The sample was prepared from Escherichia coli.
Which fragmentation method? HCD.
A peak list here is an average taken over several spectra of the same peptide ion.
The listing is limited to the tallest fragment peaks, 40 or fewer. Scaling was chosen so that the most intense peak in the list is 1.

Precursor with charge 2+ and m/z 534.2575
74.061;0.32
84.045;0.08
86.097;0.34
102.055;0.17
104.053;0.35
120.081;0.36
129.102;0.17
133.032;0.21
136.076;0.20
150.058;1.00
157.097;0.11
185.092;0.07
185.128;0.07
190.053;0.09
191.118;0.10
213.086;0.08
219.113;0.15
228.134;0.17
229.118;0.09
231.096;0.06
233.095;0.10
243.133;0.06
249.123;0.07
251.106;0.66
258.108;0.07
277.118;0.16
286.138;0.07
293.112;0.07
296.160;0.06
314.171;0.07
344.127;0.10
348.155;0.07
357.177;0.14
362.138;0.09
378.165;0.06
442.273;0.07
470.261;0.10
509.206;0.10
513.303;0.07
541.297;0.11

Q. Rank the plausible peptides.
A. AGVELAFETM
ID confidence: 99%
Could also be: -

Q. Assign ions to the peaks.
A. y1 = 150.058, y2 = 251.106, b3 = 228.134, b4 = 357.177, b5 = 470.261, b6 = 541.297, y2-H2O = 233.095, y3-H2O = 362.138, y4-H2O = 509.206, a6 = 513.303, internal-GV-CO = 129.102, internal-GV = 157.097, internal-LA = 185.128, internal-AF-CO = 191.118, internal-ET-H2O = 213.086, internal-AF = 219.113, internal-VE = 229.118, internal-ET = 231.096, internal-EL = 243.133, internal-FE-CO = 249.123, internal-FE = 277.118, internal-GVE = 286.138, internal-ELA-H2O = 296.160, internal-ELA = 314.171, internal-AFE = 348.155, internal-FET = 378.165, imm T = 74.061, imm E-H2O = 84.045, imm L/I = 86.097, imm E = 102.055, imm M = 104.053, imm F = 120.081

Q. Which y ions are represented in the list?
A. y1 and y2.

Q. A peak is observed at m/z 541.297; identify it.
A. m/z 541.297 is due to b6, that is, the first 6 residues (AGVELA), charge 1+.

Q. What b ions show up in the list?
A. b3, b4, b5 and b6.

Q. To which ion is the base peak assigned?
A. m/z 150.058 is identified as y1, representing the last residue (M), charge 1+.